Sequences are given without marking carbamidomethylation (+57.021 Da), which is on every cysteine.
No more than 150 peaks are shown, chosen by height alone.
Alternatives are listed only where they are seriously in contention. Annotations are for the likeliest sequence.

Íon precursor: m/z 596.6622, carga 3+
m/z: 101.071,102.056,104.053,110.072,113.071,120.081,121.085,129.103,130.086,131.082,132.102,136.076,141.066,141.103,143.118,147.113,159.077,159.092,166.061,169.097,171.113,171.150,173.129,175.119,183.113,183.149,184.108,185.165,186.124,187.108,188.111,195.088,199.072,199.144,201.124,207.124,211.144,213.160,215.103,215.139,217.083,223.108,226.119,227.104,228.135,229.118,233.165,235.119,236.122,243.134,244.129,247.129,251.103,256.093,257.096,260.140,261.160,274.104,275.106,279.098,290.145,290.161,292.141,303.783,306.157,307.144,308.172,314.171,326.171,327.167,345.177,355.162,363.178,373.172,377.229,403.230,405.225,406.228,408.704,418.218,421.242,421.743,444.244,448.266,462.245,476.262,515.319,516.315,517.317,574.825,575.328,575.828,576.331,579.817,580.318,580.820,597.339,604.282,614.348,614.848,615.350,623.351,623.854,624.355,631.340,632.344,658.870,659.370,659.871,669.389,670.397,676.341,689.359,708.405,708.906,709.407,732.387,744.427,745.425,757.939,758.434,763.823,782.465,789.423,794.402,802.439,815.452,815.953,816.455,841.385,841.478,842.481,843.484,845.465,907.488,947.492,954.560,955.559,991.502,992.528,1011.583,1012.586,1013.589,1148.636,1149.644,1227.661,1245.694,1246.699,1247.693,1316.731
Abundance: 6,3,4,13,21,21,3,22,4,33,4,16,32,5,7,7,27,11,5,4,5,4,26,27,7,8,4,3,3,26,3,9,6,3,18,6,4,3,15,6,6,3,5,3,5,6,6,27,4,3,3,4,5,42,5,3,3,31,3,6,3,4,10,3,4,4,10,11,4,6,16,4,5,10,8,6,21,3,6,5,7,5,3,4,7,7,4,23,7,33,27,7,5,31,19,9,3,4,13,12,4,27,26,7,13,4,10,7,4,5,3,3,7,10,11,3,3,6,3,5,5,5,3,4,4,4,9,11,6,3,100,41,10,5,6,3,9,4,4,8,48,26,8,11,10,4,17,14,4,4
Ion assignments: [(175.119, "y1+ +R"), (290.145, "y2+ +D"), (403.230, "y3+ +L"), (516.315, "y4+ +L"), (631.340, "y5+ +D"), (744.427, "y6+ +L"), (841.478, "y7+ +P"), (421.242, "y7++"), (954.560, "y8+ +I"), (1011.583, "y9+ +G"), (1148.636, "y10+ +H"), (574.825, "y10++"), (1245.694, "y11+ +P"), (623.351, "y11++"), (1316.731, "y12+ +A"), (658.870, "y12++"), (708.405, "y13++ +V"), (757.939, "y14++ +V"), (815.452, "y15++ +D"), (159.077, "b2+ +GT"), (274.104, "b3+ +D"), (373.172, "b4+ +V"), (947.492, "b10+"), (614.348, "y11-H2O++"), (141.066, "b2-H2O+"), (256.093, "b3-H2O+"), (355.162, "b4-H2O+"), (408.704, "b9-H2O++"), (131.082, "a2+"), (345.177, "a4+"), (141.103, "internal AP-CO"), (143.118, "internal VA-CO"), (169.097, "internal AP"), (171.113, "internal VA"), (171.150, "internal VV-CO"), (183.149, "internal IP-CO"), (187.108, "internal DV-CO"), (195.088, "internal HG"), (199.072, "internal TD-H2O"), (199.144, "internal VV"), (201.124, "internal LD-CO"), (207.124, "internal PH-CO"), (211.144, "internal IP"), (215.103, "internal DV"), (217.083, "internal TD"), (229.118, "internal LD"), (235.119, "internal PH"), (292.141, "internal PHG"), (306.157, "internal APH"), (308.172, "internal HGI"), (314.171, "internal DVV"), (326.171, "internal PLD"), (363.178, "internal APHG"), (405.225, "internal VAPH"), (110.072, "Imm-H"), (188.111, "internal DV-CO isotope"), (236.122, "internal PH isotope"), (257.096, "b3-H2O+ isotope"), (275.106, "b3+ isotope"), (406.228, "internal VAPH isotope"), (421.743, "y7++ isotope"), (517.317, "y4+ isotope"), (575.328, "y10++ isotope"), (575.828, "y10++ 2nd isotope"), (576.331, "y10++ 3rd isotope"), (614.848, "y11-H2O++ isotope"), (615.350, "y11-H2O++ 2nd isotope"), (623.854, "y11++ isotope"), (624.355, "y11++ 2nd isotope"), (632.344, "y5+ isotope"), (659.370, "y12++ isotope"), (659.871, "y12++ 2nd isotope"), (708.906, "y13++ isotope"), (709.407, "y13++ 2nd isotope"), (745.425, "y6+ isotope"), (815.953, "y15++ isotope"), (816.455, "y15++ 2nd isotope"), (842.481, "y7+ isotope"), (843.484, "y7+ 2nd isotope"), (955.559, "y8+ isotope"), (1012.586, "y9+ isotope"), (1013.589, "y9+ 2nd isotope"), (1149.644, "y10+ isotope"), (1246.699, "y11+ isotope"), (1247.693, "y11+ 2nd isotope")]
Top hit: GTDVVAPHGIPLDLLDR
Posterior probability: 0.99
Mods: none; Formula: C79H130N22O25; Error: +3.9 ppm; Explained intensity: 72%; Bond coverage: 15 of 16

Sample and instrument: The sample is from Actinia fragacea. Conditions of this sample: extract: SDT buffer protein extract, trypsin digest. Peptides were generated by digestion with trypsin. These are HCD spectra acquired on Q Exactive HF.